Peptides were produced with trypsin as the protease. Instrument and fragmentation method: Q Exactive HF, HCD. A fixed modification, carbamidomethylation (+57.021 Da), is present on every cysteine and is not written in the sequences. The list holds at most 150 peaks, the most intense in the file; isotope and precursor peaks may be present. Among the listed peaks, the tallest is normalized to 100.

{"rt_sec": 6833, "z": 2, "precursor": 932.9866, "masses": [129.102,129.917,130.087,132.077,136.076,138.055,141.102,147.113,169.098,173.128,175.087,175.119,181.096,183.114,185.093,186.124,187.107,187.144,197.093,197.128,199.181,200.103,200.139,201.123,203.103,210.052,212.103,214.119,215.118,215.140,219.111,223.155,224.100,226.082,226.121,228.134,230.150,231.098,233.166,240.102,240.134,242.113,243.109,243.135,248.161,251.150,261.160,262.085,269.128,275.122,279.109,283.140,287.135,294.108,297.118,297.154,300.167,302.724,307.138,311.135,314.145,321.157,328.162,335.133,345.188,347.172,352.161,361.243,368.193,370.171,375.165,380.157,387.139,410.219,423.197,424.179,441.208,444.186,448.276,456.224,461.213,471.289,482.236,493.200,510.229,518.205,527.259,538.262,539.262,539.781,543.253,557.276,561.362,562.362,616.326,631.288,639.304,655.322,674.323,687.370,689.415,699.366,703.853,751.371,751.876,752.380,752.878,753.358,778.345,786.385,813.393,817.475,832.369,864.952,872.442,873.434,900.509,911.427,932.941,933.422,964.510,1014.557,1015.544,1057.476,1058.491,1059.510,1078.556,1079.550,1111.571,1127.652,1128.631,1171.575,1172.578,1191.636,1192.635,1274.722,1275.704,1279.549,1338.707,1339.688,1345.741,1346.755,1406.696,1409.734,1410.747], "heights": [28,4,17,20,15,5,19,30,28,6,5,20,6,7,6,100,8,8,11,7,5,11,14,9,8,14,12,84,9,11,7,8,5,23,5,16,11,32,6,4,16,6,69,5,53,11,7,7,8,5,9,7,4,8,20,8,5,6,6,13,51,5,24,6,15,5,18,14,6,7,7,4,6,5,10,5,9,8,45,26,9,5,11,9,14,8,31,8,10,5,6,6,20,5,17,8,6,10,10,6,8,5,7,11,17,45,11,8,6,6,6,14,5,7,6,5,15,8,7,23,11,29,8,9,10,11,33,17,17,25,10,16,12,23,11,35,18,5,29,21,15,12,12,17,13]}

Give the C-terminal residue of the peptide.
Lysine, i.e. K.

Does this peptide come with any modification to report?
Yes, this peptide has oxidation on M9.

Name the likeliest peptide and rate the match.
NVNQAFLNM[Oxidation]QQLSLTK
Confidence: confident
Also possible: nothing close

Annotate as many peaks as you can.
129.102 = y1-H2O, 130.087 = y1-NH3, 147.113 = y1, 186.124 = a2, 197.093 = b2-NH3, 214.119 = b2, 230.150 = y2-H2O, 248.161 = y2, 300.167 = a3, 311.135 = b3-NH3, 314.145 = int(NQA), 328.162 = b3, 347.172 = int(QAF), 361.243 = y3, 448.276 = y4, 456.224 = b4, 461.213 = int(NQAF), 510.229 = b5-NH3, 518.205 = int(NM[Oxidation]QQ), 527.259 = b5, 539.781 = y9++, 561.362 = y5, 562.362 = y5 isotope, 674.323 = b6, 689.415 = y6, 817.475 = y7, 900.509 = y8-CH4SO, 964.510 = y8, 1014.557 = y9-CH4SO, 1078.556 = y9, 1079.550 = y9 isotope, 1191.636 = y10, 1192.635 = y10 isotope, 1338.707 = y11, 1345.741 = y12-CH4SO, 1346.755 = y12-CH4SO isotope, 1409.734 = y12, 1410.747 = y12 isotope

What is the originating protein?
Serine protease K12H4.7 (C26B9.5, Q18198, Caenorhabditis elegans), residues 238 to 253.

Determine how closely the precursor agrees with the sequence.
Calculated m/z 932.9829 implies an error of +3.9 ppm.

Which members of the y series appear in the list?
y1, y2, y3, y4, y5, y6, y7, y8, y9, y10, y11 and y12.

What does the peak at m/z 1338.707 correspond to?
The signal at m/z 1338.707 corresponds to y11, namely the last 11 residues (FLNMQQLSLTK), charge 1+.